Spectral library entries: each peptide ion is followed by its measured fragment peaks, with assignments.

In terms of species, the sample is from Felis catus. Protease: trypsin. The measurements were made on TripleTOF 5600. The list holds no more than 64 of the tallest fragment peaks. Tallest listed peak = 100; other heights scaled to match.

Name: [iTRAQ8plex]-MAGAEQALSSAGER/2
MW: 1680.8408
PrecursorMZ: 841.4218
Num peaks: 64
139.088 1
143.104 4
145.103 3
147.111 3
175.119 5 y1
201.184 4
203.185 1
205.190 3
219.194 3
221.194 1
305.211 3 cleaved tag
344.161 2 y3-NH3
408.254 3 a1
436.229 4
436.252 15 b1
438.252 1
479.294 2 a2
507.288 5 b2
519.249 1 y5
564.311 2 b3
606.277 2 y6
635.342 2 b4
719.374 3 y7
764.378 2 b5
790.421 2
892.429 2
892.470 1
918.434 1
918.464 3 y9
919.491 1
963.469 2
963.502 2 b7
966.500 1
1175.531 5
1175.566 7 y12
1175.612 2
1176.598 2
1246.546 2
1246.577 18
1246.611 3 y13
1246.641 6
1246.696 2
1248.620 2
1249.641 1
1360.612 2
1377.592 6
1377.631 9
1377.665 5
1377.712 2
1377.747 2
1378.614 10
1378.655 16
1378.699 4 b12
1378.742 2
1380.601 1
1380.654 2
1380.697 2
1381.630 1
1463.605 1
1463.660 3
1663.880 1
1665.853 2
1681.854 100 p
1684.810 8
Assignment confidence: 0.99